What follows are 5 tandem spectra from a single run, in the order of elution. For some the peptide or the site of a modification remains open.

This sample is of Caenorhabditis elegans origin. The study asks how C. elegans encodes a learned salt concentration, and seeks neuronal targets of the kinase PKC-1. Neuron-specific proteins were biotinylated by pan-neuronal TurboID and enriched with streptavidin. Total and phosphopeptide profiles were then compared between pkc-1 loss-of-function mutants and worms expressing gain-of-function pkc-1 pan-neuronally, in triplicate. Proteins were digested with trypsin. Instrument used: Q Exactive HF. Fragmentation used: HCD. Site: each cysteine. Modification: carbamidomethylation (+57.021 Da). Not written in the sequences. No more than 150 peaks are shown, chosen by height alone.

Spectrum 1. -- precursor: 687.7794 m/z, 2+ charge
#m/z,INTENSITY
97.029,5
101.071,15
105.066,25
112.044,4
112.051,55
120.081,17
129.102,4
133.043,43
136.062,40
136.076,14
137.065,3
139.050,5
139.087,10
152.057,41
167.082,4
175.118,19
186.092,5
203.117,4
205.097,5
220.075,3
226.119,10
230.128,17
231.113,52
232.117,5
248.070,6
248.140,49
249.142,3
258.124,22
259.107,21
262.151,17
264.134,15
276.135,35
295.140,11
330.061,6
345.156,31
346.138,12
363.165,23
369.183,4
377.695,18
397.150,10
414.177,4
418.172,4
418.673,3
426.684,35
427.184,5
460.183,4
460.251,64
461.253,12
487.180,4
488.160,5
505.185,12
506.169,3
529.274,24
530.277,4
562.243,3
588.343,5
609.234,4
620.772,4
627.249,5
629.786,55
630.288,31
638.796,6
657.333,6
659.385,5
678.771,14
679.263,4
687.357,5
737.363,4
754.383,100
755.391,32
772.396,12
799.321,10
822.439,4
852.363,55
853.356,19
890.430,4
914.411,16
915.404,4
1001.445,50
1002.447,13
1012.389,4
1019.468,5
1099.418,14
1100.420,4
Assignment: QFSCPQS[+79.9663]PTSR (0.99)
Source protein: WW domain-binding protein 11 (CELE_H28G03.2, H2L0D2)
Interpreted peaks: 101.071 (a1), 120.081 (immonium F), 133.043 (immonium C(cam)), 175.118 (y1), 220.075 (internal-SC-28), 226.119 (internal-PQ), 248.070 (internal-SC), 248.140 (a2), 249.142 (a2 13C), 258.124 (b2-18), 259.107 (b2-17), 262.151 (y2), 276.135 (b2), 345.156 (b3-18), 346.138 (b3-17), 363.165 (b3), 377.695 (y7-98^2), 418.172 (y7-17^2), 418.673 (y7-17^2 13C), 426.684 (y7^2), 427.184 (y7^2 13C), 460.251 (y4), 461.253 (y4 13C), 505.185 (b4-18), 506.169 (b4-17), 529.274 (y5-98), 530.277 (y5-98 13C), 609.234 (y5-18), 627.249 (y5), 638.796 (p-98^2), 657.333 (y6-98), 678.771 (p-18^2), 679.263 (p-17^2), 754.383 (y7-98), 755.391 (y7-98 13C), 852.363 (y7), 914.411 (y8-98), 1001.445 (y9-98), 1002.447 (y9-98 13C), 1012.389 (y8), 1099.418 (y9), 1100.420 (y9 13C)

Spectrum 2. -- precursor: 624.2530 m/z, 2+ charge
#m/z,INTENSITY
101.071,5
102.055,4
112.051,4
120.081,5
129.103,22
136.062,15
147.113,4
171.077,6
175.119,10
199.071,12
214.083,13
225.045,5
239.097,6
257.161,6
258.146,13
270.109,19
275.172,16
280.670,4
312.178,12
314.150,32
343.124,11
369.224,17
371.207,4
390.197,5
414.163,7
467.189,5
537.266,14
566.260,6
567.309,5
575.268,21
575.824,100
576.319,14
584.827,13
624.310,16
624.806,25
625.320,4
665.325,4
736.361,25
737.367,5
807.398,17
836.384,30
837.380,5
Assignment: SGS[+79.9663]EAAQFDQK (0.75); or S[+79.9663]GSEAAQFDQK (0.25)
Interpreted peaks, assuming the first: 101.071 (immonium Q), 102.055 (immonium E), 120.081 (immonium F), 129.103 (y1-18), 147.113 (y1), 214.083 (b3-98), 257.161 (y2-18), 258.146 (y2-17), 275.172 (y2), 343.124 (b4-98), 390.197 (y3), 414.163 (b5-98), 537.266 (y4), 665.325 (y5), 736.361 (y6), 737.367 (y6 13C), 807.398 (y7)

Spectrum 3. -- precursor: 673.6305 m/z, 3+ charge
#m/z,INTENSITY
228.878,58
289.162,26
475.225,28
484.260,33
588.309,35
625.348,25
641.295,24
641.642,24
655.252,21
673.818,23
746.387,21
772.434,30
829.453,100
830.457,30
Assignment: S[+79.9663]M[+15.9949]DGRPSPEHGAIIGENR (0.45); or SM[+15.9949]DGRPS[+79.9663]PEHGAIIGENR (0.45)
Source protein: WW domain-containing protein (wac-1.1, A0A5S9MND1)
Interpreted peaks, assuming the first: 289.162 (y2), 475.225 (y4), 588.309 (y5), 772.434 (y7), 829.453 (y8), 830.457 (y8 13C)

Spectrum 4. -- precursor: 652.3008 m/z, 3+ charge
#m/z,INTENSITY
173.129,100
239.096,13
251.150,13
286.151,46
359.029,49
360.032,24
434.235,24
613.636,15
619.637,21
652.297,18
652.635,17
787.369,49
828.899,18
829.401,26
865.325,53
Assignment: SIS[+79.9663]SSREDLLSEHATSR (0.35); or SISS[+79.9663]SREDLLSEHATSR (0.25); or SISSS[+79.9663]REDLLSEHATSR (0.20)
Source protein: Apical junction molecule ajm-1 (ajm-1, A0A1C3NSL9)
Interpreted peaks, assuming the first: 173.129 (a2), 286.151 (y5^2), 434.235 (y4), 619.637 (p-98^3), 652.297 (p^3), 652.635 (p^3 13C), 787.369 (y7), 828.899 (y15-98^2), 829.401 (y15-98^2 13C)

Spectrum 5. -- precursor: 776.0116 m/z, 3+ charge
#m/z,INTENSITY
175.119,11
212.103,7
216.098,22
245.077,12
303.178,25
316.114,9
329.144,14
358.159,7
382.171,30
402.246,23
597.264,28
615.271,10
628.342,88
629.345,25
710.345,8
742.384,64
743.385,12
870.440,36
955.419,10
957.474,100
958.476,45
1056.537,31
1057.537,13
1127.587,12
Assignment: STS[+79.9663]AASGAIEDEAVSQNPEVQR (0.30); or S[+79.9663]TSAASGAIEDEAVSQNPEVQR (0.25); or ST[+79.9663]SAASGAIEDEAVSQNPEVQR (0.25); or STSAAS[+79.9663]GAIEDEAVSQNPEVQR (0.20)
Source protein: MFS domain-containing protein (mct-4, H2L0E6)
Interpreted peaks, assuming the first: 175.119 (y1), 212.103 (internal-NP), 216.098 (internal-SQ), 245.077 (internal-ED), 303.178 (y2), 316.114 (internal-DEA), 329.144 (b4-98), 358.159 (internal-IED), 402.246 (y3), 615.271 (b8-98), 628.342 (y5), 629.345 (y5 13C), 742.384 (y6), 743.385 (y6 13C), 870.440 (y7), 957.474 (y8), 958.476 (y8 13C), 1056.537 (y9), 1057.537 (y9 13C), 1127.587 (y10)